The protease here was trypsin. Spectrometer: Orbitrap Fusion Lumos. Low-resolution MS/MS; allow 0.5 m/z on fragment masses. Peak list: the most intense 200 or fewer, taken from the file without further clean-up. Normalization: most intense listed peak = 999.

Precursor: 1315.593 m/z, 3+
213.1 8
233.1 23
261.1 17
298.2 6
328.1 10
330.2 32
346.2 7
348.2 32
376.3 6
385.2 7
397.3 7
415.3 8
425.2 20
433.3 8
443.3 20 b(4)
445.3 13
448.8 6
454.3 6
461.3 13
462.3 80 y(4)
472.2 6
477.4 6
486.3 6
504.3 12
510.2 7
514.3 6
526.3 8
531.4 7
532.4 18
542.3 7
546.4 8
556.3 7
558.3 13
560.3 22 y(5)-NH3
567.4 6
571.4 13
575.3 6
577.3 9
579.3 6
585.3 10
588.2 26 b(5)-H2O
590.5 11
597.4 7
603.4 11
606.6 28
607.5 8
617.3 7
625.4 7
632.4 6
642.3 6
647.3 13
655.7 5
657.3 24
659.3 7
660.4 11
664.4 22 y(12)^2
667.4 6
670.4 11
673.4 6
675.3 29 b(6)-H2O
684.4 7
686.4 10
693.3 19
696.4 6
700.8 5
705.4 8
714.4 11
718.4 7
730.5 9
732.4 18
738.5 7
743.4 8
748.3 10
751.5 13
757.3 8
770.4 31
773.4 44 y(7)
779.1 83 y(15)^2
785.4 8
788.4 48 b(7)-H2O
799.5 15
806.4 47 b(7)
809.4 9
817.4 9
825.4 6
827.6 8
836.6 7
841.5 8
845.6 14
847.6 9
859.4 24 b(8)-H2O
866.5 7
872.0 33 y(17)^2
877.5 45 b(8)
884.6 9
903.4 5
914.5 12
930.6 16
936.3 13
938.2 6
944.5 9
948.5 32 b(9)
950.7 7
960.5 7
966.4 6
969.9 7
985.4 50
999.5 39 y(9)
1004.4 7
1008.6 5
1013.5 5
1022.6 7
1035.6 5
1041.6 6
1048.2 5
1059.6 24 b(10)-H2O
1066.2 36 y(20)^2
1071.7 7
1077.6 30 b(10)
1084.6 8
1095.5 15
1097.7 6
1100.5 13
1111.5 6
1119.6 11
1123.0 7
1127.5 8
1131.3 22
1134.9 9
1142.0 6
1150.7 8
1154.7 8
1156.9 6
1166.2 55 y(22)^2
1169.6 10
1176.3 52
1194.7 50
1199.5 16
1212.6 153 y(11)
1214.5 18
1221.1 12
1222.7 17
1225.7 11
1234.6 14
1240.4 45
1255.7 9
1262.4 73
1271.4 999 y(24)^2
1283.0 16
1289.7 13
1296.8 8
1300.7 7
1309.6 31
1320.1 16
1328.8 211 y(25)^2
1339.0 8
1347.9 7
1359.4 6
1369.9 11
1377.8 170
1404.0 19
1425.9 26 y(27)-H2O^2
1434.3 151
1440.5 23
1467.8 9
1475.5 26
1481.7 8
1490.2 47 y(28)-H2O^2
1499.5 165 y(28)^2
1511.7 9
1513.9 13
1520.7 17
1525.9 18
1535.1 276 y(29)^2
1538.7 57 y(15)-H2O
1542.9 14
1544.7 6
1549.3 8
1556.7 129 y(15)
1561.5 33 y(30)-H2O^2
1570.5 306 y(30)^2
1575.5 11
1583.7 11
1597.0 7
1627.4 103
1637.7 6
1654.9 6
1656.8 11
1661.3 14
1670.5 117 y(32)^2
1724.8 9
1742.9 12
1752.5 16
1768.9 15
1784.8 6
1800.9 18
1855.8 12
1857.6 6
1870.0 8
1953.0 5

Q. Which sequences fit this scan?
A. ETDPYSLAAEIVDPIAEC[Carbamidomethyl]VEADGGDDGRPEPVDRDAT
Estimated probability: 99%